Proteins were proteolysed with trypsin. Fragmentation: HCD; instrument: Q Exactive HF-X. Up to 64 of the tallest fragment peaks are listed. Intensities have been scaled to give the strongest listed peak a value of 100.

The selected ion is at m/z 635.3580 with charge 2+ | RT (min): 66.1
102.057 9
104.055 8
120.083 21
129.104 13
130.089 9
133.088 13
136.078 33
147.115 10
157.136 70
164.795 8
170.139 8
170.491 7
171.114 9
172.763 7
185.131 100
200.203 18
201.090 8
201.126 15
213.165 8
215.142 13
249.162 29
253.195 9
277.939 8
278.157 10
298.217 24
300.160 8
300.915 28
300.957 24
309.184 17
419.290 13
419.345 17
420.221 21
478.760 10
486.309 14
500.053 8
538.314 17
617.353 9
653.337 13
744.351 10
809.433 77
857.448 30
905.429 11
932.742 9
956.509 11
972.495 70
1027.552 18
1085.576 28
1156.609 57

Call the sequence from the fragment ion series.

Precursor record: m/z 635.3580 | charge 2+ | neutral mass 1268.701 Da.

For the y series, read from the C-terminus and start from water plus a proton (19.018):
y1 147.115: +128.097 = K
y2 278.157: +131.042 = M
y4 538.314: +260.157 = possibly F + L/I (order not shown)
y5 653.337: +115.023 = D
y(n) 809.433: +156.096 = possibly R, or G + V (order not shown)
y(n) 972.495: +163.062 = Y
y(n) 1085.576: +113.081 = L/I
y(n) 1156.609: +71.033 = A
From the last y ion up to MH+: 113.10 = L/I

We read the b series from the N-terminus, starting from a proton (1.007):
b2 185.131: +184.124 = possibly A + L/I (order not shown)
b3 298.217: +113.086 = L/I

Combined: LALY{156.096}D{260.157}MK. These steps give only the mass of each gap. L = Leu or Ile.

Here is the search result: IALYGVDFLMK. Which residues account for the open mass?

156.096: GV, 156.090 by calculation
260.157: FL, 260.152 by calculation
Calculated mass 1268.684 Da; observed 1268.701 Da.

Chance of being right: 99%
Assigned peaks: 147.115 [y1 +K], 278.157 [y2 +M], 538.314 [y4 +FL], 653.337 [y5 +D], 809.433 [y7 +GV], 972.495 [y8 +Y], 1085.576 [y9 +L], 1156.609 [y10 +A], 185.131 [b2 +IA], 298.217 [b3 +L], 129.104 [y1-H2O], 130.089 [y1-NH3], 157.136 [a2], 104.055 [immonium M], 120.083 [immonium F], 136.078 [immonium Y]